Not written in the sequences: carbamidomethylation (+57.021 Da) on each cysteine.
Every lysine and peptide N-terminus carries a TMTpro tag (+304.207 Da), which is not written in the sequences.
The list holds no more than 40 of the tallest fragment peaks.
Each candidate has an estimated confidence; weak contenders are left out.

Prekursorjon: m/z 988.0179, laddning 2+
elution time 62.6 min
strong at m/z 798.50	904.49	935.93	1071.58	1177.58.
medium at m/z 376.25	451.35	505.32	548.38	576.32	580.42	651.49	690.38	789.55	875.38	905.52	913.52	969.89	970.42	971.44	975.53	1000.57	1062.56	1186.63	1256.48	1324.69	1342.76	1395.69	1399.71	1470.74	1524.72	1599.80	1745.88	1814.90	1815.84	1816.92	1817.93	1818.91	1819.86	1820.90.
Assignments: 451.35 y1+ | 580.42 y2+ | 651.49 y3+ | 798.50 y4+ | 913.52 y5+ | 1000.57 y6+ | 1071.58 y7+ | 1186.63 y8+ | 1342.76 y10+ | 1399.71 y11+ | 1470.74 y12+ | 1599.80 y13+ | 376.25 b1+ | 505.32 b2+ | 576.32 b3+ | 690.38 b5+ | 789.55 b6+ | 904.49 b7+ | 975.53 b8+ | 1062.56 b9+ | 1177.58 b10+ | 1324.69 b11+ | 1395.69 b12+ | 1524.72 b13+ | 548.38 a3+ | 905.52 b7+ M+1
Peptide candidates:
- AEAGGVDASDFAEK	99%
Mods: only the fixed ones; Chemical formula: C73[13C]14H137N17[15N]4O30; Theoretical neutral mass: 1974.0191 Da; Share of listed intensity explained: 62%; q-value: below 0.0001; Protein match: Peptide chain release factor 2 (prfB, A0A291Q8M4); Protein positions: 117-130; Protein's organism: Streptomyces formicae; Order taken from the database: none

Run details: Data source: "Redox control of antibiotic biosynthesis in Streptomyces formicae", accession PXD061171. The sample was obtained from Streptomyces formicae. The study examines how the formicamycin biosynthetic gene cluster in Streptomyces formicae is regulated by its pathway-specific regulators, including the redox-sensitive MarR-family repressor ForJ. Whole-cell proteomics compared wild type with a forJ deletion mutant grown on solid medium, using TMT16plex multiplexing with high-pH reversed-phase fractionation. The sample: material: whole-cell biomass; medium: SFM agar; time: 5 days growth. Proteins were digested with trypsin. Measured on Orbitrap Eclipse (CID). Fragments were measured at unit resolution, so match them within 0.5 m/z.